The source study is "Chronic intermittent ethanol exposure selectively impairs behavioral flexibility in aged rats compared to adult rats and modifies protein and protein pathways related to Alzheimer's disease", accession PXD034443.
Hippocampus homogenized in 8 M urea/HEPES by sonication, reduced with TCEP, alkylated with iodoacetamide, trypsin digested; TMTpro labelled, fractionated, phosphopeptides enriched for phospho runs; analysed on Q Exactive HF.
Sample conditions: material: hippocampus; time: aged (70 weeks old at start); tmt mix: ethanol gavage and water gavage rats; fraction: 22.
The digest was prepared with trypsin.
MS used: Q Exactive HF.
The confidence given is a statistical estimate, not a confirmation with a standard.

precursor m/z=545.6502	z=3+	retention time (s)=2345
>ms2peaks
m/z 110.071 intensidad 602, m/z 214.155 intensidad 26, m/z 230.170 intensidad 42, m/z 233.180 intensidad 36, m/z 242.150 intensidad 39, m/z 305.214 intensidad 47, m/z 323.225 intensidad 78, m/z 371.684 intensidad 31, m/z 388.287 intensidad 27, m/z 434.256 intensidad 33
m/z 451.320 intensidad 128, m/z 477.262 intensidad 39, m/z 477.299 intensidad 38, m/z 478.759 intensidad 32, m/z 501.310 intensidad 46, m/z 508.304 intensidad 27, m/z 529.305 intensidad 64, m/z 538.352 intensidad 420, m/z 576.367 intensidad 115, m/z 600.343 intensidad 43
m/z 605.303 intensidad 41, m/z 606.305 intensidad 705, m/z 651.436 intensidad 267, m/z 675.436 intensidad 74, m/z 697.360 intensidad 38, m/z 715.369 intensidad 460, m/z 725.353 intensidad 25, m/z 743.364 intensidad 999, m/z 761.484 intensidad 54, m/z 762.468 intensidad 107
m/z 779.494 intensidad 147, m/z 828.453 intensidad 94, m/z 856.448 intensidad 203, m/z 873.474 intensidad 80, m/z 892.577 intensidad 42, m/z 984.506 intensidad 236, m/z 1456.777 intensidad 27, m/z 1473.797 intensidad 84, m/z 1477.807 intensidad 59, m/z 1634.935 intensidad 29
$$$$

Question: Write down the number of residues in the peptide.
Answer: 9 residues long.

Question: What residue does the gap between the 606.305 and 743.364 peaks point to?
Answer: The residue matching the gap of 137.059 is histidine (H), residue mass 137.059.

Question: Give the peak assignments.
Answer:
451.320 y1 +K[+304.2071]
538.352 y2 +S
651.436 y3 +I
779.494 y4 +Q
892.577 y5 +L
434.256 b1 +[+304.2071]-E
606.305 b3 +GD
743.364 b4 +H
856.448 b5 +L
984.506 b6 +Q
761.484 y4-18
762.468 y4-17
725.353 b4-18
715.369 a4
828.453 a5
1634.935 precursor
214.155 LQ-28 internal
242.150 LQ internal
110.071 imm(H)
305.214 intact tag

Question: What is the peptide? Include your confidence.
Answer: [+304.2071]-EGDHLQISK[+304.2071], probability 0.99